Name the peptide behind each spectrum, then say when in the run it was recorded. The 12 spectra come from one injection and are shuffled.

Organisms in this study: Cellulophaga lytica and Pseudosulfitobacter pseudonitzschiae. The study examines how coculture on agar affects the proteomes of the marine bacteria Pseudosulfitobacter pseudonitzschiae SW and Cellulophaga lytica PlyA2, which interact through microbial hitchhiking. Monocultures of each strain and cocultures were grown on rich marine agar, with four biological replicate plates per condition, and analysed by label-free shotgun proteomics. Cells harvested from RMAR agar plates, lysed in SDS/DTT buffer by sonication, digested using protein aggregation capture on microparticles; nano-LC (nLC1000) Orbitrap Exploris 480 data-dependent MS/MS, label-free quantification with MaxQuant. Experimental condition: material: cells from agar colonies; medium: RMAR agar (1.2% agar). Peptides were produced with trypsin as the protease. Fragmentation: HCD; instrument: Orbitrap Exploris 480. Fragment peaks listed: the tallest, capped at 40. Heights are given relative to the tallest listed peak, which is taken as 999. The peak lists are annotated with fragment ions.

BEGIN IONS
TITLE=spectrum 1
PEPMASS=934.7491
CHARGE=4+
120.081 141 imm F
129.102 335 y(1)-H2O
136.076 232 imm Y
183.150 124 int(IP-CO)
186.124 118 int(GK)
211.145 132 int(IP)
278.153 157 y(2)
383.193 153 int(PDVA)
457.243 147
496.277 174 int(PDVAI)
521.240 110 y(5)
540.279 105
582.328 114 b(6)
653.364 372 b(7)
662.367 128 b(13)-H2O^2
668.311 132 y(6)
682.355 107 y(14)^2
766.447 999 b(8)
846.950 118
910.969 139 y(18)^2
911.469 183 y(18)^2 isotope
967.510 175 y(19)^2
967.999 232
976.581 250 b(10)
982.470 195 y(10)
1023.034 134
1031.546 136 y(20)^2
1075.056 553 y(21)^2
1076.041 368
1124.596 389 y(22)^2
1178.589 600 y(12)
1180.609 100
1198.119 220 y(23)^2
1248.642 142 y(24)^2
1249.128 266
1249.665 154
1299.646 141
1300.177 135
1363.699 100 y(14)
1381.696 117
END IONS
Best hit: AAKPDVAIPLYTTFVSQLENTLGKPVGTGVFGADMK (prob. 0.99)
Recorded at 54.7 min

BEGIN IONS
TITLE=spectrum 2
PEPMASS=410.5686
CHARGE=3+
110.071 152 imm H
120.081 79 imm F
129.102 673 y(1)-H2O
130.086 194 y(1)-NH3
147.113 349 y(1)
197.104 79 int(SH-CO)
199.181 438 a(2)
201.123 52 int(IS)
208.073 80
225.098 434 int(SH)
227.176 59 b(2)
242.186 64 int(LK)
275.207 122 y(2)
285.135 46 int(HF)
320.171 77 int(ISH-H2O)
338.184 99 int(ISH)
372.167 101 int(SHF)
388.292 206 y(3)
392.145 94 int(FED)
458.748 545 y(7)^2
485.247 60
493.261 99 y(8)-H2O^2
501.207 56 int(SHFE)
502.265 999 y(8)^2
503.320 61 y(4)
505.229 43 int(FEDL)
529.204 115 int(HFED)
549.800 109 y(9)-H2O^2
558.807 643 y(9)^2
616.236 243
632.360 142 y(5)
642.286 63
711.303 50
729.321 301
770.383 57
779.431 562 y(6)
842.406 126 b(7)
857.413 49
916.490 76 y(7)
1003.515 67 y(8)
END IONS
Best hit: IISHFEDLKK (prob. 0.99)
Recorded at 16.1 min

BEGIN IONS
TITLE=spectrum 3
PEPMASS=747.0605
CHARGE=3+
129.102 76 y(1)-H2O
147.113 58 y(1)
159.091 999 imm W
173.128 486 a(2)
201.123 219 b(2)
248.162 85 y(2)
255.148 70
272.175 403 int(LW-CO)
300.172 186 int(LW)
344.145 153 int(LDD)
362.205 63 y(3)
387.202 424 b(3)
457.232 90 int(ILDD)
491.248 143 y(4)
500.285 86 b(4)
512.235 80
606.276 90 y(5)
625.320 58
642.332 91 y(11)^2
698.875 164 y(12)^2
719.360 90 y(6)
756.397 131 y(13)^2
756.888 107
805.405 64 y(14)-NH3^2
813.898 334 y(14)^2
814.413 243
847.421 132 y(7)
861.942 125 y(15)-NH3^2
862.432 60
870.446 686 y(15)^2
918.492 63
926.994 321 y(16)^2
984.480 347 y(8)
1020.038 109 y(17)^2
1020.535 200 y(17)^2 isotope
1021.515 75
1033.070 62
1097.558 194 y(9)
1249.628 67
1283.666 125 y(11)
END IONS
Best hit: SLWILDDLSVLHQLDENTK (prob. 0.99)
Recorded at 52.6 min

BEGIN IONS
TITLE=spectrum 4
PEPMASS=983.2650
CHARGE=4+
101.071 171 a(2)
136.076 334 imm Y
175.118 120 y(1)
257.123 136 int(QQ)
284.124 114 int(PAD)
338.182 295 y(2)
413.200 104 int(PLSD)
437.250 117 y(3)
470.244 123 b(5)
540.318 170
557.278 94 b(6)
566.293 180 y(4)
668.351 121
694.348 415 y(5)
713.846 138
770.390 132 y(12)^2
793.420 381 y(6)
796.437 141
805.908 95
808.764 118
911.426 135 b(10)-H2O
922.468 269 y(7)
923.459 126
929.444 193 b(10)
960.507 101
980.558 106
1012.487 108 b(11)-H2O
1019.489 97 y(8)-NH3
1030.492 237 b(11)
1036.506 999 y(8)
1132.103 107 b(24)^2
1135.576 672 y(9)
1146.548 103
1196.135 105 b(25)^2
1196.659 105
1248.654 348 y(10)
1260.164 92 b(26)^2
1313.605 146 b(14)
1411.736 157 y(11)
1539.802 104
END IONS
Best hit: AGMPLSDGSITPADILAIKGPSAVQQYLVNEVQEVYR (prob. 0.99)
Recorded at 54.8 min

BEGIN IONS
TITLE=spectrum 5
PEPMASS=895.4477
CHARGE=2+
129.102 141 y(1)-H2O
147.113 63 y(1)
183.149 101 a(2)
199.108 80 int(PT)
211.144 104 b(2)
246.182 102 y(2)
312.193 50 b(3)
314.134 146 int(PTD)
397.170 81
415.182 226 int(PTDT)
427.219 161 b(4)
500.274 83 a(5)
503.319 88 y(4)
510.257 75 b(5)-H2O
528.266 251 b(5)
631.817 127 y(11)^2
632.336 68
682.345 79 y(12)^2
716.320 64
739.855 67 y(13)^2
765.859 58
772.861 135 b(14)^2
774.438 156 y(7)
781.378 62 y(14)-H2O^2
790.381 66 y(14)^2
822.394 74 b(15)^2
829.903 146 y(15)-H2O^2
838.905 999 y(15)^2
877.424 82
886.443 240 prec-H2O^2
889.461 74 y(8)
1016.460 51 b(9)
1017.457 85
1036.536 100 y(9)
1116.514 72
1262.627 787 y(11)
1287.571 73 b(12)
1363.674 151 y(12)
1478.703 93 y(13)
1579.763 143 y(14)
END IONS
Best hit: IPTDTPEFDAAEKEVK (prob. 0.99)
Recorded at 24.9 min

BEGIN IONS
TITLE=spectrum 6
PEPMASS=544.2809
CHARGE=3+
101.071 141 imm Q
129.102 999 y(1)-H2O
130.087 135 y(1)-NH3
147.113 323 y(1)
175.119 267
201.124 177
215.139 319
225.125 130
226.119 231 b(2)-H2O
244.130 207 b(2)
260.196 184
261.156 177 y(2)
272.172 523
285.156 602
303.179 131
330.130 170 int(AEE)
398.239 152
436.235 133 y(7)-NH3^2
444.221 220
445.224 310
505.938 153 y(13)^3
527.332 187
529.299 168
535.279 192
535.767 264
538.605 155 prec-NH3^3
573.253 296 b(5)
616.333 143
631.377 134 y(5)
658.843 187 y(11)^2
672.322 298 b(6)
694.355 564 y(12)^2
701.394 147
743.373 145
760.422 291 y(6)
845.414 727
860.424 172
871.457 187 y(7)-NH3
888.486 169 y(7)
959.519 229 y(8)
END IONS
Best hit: DKAEEVAQEEKINK (prob. 0.99)
Recorded at 11.2 min

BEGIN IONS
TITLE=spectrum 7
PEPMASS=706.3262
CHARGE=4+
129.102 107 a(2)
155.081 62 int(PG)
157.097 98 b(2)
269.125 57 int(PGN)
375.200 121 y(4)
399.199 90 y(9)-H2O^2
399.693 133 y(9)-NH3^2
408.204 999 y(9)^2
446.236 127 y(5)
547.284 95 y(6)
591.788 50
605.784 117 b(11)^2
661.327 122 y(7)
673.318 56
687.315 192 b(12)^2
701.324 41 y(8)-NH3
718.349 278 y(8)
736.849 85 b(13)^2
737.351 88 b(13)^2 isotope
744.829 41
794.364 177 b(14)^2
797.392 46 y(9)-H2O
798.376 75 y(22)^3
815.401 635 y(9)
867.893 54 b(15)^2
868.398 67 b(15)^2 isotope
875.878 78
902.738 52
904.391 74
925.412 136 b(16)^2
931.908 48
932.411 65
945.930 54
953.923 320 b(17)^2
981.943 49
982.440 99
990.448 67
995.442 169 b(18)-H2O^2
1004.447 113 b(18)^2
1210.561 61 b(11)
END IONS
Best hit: VGADSPENRFHYVDFDGTPGNTAGGNK (prob. 0.99)
Recorded at 25.5 min

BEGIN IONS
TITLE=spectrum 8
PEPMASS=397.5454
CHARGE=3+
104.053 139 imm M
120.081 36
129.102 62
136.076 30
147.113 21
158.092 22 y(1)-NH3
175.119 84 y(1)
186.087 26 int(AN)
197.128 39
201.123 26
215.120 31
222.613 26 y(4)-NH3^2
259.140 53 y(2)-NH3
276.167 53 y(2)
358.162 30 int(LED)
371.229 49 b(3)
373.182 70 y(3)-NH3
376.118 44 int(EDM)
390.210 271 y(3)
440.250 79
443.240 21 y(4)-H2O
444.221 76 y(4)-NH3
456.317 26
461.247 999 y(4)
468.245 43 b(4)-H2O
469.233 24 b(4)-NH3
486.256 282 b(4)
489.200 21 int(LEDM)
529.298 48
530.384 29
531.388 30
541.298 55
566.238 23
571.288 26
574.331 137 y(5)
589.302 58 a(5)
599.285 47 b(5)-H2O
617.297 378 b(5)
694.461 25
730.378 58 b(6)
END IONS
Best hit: KLEDMIANTR (prob. 0.99)
Recorded at 20.5 min

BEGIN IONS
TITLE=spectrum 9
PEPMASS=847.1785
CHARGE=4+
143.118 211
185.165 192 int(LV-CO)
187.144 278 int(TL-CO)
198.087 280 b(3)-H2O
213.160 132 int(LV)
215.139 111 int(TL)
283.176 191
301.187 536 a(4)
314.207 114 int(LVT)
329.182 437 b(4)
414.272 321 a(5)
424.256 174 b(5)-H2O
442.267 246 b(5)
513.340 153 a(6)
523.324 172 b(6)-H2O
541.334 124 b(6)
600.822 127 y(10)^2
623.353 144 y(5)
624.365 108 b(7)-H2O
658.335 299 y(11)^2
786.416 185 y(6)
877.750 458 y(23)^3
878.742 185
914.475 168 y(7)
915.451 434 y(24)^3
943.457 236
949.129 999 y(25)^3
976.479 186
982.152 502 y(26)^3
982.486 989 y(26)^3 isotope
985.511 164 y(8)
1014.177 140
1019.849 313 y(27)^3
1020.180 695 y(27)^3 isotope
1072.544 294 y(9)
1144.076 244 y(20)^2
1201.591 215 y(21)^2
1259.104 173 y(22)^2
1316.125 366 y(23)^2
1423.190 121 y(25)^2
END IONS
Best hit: GTGILVTLNDDGTNSDRILDDKSAQYFSLTR (prob. 0.99)
Recorded at 36.6 min

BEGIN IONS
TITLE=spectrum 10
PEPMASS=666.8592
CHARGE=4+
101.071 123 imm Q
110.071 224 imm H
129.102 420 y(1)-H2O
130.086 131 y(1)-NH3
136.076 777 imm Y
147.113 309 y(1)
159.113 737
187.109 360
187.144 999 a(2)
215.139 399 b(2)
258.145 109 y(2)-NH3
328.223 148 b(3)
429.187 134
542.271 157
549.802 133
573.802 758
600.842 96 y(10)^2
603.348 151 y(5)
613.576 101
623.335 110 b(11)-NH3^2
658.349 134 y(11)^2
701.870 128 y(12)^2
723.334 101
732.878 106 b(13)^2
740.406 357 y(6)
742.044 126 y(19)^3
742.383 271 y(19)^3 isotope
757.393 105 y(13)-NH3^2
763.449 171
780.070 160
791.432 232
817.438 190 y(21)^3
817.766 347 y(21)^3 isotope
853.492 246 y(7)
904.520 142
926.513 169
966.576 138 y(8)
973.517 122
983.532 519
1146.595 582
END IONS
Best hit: TILLHKENNAQSDYAIIHNTLQK (prob. 0.99)
Recorded at 25.4 min

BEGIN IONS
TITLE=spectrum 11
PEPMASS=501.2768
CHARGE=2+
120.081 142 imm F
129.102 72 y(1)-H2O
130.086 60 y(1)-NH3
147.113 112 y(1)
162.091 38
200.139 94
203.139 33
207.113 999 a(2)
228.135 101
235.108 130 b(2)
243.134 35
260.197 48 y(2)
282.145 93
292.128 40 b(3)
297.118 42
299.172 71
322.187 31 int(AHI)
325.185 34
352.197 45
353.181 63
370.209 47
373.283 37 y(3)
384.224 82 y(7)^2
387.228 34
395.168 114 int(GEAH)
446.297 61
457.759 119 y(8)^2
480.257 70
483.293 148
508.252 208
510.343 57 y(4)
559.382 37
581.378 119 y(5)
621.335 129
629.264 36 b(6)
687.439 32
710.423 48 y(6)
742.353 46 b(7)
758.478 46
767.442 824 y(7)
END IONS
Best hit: SFGEAHILK (prob. 0.99)
Recorded at 18.9 min

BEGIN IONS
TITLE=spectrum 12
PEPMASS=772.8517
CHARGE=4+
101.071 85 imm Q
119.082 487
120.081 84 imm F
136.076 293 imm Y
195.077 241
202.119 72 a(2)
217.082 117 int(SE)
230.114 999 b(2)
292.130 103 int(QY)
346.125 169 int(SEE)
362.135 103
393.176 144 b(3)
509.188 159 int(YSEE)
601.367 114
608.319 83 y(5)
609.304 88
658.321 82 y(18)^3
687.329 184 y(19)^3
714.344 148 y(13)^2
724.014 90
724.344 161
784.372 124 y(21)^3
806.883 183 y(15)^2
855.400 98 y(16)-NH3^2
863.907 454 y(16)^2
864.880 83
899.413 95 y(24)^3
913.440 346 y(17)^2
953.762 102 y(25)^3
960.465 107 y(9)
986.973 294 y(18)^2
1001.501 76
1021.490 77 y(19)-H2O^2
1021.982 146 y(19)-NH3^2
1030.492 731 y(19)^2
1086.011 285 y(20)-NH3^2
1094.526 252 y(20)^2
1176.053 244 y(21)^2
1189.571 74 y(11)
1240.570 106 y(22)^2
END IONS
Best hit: TQYSEEYQSFVNGQHTTQGGTHQSAFR (prob. 0.99)
Recorded at 25.0 min